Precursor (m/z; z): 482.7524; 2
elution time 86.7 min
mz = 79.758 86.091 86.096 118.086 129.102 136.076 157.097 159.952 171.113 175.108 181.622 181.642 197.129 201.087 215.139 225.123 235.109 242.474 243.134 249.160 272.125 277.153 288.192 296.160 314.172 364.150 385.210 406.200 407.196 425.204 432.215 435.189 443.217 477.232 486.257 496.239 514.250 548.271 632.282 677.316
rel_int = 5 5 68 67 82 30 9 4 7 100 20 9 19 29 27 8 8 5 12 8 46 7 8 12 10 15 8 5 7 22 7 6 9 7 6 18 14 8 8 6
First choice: EIAEAYLGV, probability 99%
Modified residues: none
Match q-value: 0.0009
Measured neutral mass: 963.490 Da
Peak identities: 118.086 [y1], 175.108 [y2], 288.192 [y3], 243.134 [b2], 314.172 [b3], 443.217 [b4], 514.250 [b5], 677.316 [b6], 157.097 [y2-H2O], 225.123 [b2-H2O], 296.160 [b3-H2O], 425.204 [b4-H2O], 496.239 [b5-H2O], 215.139 [a2], 486.257 [a5], 171.113 [LG internal], 201.087 [AE internal], 235.109 [AY internal], 249.160 [YL-CO internal], 272.125 [AEA internal], 277.153 [YL internal], 364.150 [EAY internal], 385.210 [IAEA internal], 435.189 [AEAY internal], 477.232 [EAYL internal], 86.096 [imm(L/I)], 136.076 [imm(Y)]

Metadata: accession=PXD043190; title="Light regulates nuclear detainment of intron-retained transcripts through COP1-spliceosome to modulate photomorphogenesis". Organism: Arabidopsis thaliana. Recorded for this sample: genotype: DCS2 overexpression (YFP tag); treatment: immunoprecipitation bait DCS2 (YFP tag). Proteolytic enzyme: trypsin. Spectra were acquired by HCD fragmentation; the instrument was Orbitrap Fusion.